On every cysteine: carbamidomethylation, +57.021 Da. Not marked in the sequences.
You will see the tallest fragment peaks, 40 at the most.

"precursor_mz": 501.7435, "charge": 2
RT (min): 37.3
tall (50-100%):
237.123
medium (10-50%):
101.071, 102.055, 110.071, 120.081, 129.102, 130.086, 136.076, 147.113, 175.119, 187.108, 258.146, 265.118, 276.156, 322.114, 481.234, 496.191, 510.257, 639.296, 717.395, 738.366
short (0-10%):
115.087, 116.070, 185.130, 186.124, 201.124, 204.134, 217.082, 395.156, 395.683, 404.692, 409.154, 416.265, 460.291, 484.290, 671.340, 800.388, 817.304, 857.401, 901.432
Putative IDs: {"TYVESFEK": 0.99}
Modified residues: none | Molecular formula: C46H67N9O16 | Calculated mass: 1001.4706 Da | Mass error: +1.9 ppm | Matched intensity: 62% | Bond coverage: 6 of 7 | From protein: Protocadherin Fat 2 (FAT2, Q9NYQ8) | Precursor neutral mass: 1001.472 Da | Residues the ladder does not order: S5-F6
Interpreted peaks: 147.113 y1, 276.156 y2, 510.257 y4, 639.296 y5, 738.366 y6, 901.432 y7, 265.118 b2, 129.102 y1-H2O, 130.086 y1-NH3, 258.146 y2-H2O, 237.123 a2, 217.082 int(ES), 102.055 imm(E), 120.081 imm(F), 136.076 imm(Y)

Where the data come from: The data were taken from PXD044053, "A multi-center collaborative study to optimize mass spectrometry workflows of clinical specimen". The origin of the sample is Homo sapiens. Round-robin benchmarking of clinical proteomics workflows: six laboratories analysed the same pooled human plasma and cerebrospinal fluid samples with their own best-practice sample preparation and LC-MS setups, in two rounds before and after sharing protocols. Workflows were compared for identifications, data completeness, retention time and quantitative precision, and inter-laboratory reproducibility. Digestion protease: trypsin. Fragmented using HCD.